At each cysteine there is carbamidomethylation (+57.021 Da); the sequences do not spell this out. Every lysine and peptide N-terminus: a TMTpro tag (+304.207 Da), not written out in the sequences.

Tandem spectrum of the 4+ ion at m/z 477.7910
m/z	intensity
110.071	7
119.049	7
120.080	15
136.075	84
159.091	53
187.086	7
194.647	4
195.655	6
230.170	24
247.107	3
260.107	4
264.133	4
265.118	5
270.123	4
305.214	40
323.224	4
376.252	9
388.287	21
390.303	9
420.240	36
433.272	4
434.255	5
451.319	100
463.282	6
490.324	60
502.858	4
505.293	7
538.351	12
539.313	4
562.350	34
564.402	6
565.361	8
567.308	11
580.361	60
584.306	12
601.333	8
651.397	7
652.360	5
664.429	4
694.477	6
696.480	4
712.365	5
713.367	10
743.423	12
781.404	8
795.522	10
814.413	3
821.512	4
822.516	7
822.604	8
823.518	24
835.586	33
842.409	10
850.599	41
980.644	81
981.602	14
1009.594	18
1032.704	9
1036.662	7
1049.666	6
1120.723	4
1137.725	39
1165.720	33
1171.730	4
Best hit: IKEWYEK (confidence 0.98)
Modified residues: only the fixed ones; Formula: C72[13C]21H145N13[15N]6O22; Calculated monoisotopic mass: 1907.1338 Da; Mass error: +0.6 ppm; Bonds covered: 5 of 6; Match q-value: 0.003; Neutral mass: 1907.135 Da; Residues whose order the peaks leave open: I1-K2
Peak identities: {"451.319": "y1", "136.075": "imm(Y)", "490.324": "b3^2", "580.361": "y2", "159.091": "imm(W)", "850.599": "b2", "305.214": "cleaved tag", "1137.725": "a4", "562.350": "y2-H2O", "1165.720": "b4", "743.423": "y3", "390.303": "a1", "822.604": "a2"}

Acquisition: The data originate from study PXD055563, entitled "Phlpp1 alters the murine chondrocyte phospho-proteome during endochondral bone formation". Sample species: Mus musculus. The sample: material: chondrocytes; extract: total protein (unenriched); fraction: 03. Proteins were subjected to digestion with trypsin. Spectra were acquired on Orbitrap Fusion Lumos.